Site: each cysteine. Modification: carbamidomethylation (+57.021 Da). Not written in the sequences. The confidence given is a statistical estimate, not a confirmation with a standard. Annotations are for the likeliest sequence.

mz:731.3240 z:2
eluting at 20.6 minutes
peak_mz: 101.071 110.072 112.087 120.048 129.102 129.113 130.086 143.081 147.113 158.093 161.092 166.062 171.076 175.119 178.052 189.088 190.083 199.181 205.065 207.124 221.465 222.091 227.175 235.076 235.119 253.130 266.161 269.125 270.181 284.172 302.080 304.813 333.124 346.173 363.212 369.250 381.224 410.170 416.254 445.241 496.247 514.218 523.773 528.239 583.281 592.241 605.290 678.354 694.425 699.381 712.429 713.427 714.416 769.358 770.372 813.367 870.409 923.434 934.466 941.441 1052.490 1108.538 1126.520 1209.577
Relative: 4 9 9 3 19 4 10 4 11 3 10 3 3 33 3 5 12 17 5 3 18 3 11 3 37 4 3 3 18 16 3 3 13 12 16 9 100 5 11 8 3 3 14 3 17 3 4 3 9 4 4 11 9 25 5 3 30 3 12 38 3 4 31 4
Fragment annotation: 147.11 [y(1)], 284.17 [y(2)], 381.22 [y(3)], 496.25 [y(4)], 583.28 [y(5)], 769.36 [y(6)], 870.41 [y(7)], 941.44 [y(8)], 1126.52 [y(10)], 189.09 [b(2)], 592.24 [b(6)], 129.10 [y(1)-H2O], 130.09 [y(1)-NH3], 266.16 [y(2)-H2O], 363.21 [y(3)-H2O], 923.43 [y(8)-H2O], 1052.49 [y(9)-NH3], 1108.54 [y(10)-H2O], 171.08 [b(2)-H2O], 528.24 [b(6)-CH4SO], 161.09 [a(2)], 205.07 [internal-M(+15.99)G], 207.12 [internal-PH-CO], 235.08 [internal-SM(+15.99)], 235.12 [internal-PH], 333.12 [internal-M(+15.99)GQ], 101.07 [imm Q], 110.07 [imm H]
Interpretation: TSM(+15.99)GQATWSDPHK
Probability correct: 99%
Formula: C61H92N18O22S
Error: -1.4 ppm
Organism: Homo sapiens

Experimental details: Source organism: Homo sapiens. Sample details: material: liver tissue; method: LC-MS/MS, Q Exactive HF. Fragmentation = HCD.